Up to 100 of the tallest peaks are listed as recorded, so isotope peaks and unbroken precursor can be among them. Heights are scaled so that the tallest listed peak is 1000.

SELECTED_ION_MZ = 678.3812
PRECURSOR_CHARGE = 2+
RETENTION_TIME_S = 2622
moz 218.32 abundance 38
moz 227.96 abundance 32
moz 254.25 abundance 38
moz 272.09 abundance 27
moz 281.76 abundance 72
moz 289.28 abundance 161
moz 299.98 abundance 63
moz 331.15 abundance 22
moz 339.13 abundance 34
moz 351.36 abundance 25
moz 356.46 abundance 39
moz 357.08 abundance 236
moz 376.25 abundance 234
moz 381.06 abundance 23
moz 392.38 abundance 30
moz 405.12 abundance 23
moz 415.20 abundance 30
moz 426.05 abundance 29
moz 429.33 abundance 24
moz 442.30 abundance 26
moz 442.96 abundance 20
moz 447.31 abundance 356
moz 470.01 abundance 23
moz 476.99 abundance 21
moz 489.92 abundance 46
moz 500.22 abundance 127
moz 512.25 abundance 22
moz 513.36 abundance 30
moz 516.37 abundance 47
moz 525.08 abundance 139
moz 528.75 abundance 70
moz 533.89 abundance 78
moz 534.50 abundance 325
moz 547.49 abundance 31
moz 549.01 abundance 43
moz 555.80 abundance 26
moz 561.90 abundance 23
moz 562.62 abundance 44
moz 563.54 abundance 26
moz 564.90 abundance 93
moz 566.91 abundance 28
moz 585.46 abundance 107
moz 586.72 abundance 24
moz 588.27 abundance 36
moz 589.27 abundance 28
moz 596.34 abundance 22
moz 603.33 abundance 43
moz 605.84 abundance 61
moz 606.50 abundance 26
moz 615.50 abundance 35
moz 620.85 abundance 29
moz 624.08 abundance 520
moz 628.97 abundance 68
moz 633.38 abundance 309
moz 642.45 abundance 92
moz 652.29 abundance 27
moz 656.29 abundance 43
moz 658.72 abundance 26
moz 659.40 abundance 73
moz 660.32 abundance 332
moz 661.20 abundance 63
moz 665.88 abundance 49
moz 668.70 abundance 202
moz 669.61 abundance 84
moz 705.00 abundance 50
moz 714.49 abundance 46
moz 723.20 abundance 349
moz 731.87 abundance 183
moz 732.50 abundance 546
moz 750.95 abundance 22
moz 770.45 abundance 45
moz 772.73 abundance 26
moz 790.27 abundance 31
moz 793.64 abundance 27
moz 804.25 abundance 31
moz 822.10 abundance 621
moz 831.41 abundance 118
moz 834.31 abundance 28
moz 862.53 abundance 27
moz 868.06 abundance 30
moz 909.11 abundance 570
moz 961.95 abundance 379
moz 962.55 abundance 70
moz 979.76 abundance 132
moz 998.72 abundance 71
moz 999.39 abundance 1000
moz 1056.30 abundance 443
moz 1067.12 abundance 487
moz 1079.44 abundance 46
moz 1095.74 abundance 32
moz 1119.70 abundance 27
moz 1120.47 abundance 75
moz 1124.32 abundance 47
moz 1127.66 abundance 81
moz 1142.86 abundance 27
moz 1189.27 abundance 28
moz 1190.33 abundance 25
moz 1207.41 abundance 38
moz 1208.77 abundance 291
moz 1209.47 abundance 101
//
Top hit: (+42.01)-GSLGPAVVVSASAAK
P(correct): 0.99
Monoisotopic mass: 1354.7456 Da; Intensity explained: 55%; Bonds covered: 11 of 14; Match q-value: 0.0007; Taxon: Oryza sativa
Fragment ions: 289.28 y3; 299.98 b3; 339.13 b4-H2O; 357.08 b4; 376.25 y4; 426.05 a5; 447.31 y5; 500.22 y11^2; 525.08 b6; 585.46 y13^2; 624.08 b7; 633.38 y7; 723.20 b8; 732.50 y8; 804.25 b9-H2O; 822.10 b9; 831.41 y9; 909.11 b10; 999.39 y11; 1056.30 y12; 1120.47 b13-H2O; 1209.47 b14

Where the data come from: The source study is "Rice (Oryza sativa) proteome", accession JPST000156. Material from Oryza sativa was analysed. Recorded for this sample: material: undifferentiated cultured cells; extract: tryptic digest; fraction: SCX flow-through. Protease: trypsin. Instrument used: LTQ Orbitrap. Fragmentation used: CID. Fragments were measured at unit resolution, so match them within 0.5 m/z.